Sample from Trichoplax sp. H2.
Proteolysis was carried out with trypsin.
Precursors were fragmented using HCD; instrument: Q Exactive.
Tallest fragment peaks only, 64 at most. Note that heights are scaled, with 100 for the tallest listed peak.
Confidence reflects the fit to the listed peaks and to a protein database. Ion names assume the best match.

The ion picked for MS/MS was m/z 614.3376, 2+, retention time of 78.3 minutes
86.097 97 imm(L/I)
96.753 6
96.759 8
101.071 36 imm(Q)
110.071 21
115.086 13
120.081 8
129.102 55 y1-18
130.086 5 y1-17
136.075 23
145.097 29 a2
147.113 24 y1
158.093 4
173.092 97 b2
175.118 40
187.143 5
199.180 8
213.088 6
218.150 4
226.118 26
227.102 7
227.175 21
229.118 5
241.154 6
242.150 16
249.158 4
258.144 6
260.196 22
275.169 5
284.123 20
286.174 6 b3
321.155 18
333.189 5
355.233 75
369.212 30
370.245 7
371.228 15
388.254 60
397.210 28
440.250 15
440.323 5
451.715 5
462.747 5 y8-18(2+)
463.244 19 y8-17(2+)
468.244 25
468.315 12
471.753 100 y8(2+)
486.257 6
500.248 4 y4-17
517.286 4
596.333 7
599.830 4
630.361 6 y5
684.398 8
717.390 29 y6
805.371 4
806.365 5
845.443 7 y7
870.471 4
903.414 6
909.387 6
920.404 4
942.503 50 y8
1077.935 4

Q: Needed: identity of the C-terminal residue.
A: K, lysine.

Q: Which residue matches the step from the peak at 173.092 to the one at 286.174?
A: Here the gap is 113.082, a match for leucine or isoleucine (L/I) with its residue mass of 113.084.

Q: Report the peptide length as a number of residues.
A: Length: 11 residues.

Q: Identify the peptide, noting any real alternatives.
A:
* TALPQSIQQNK	0.95

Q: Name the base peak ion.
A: m/z 471.753 is y8(2+): the last 8 residues (PQSIQQNK), charge 2+.

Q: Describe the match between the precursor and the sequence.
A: Against the calculated m/z of 614.3382, the error is -1.0 ppm.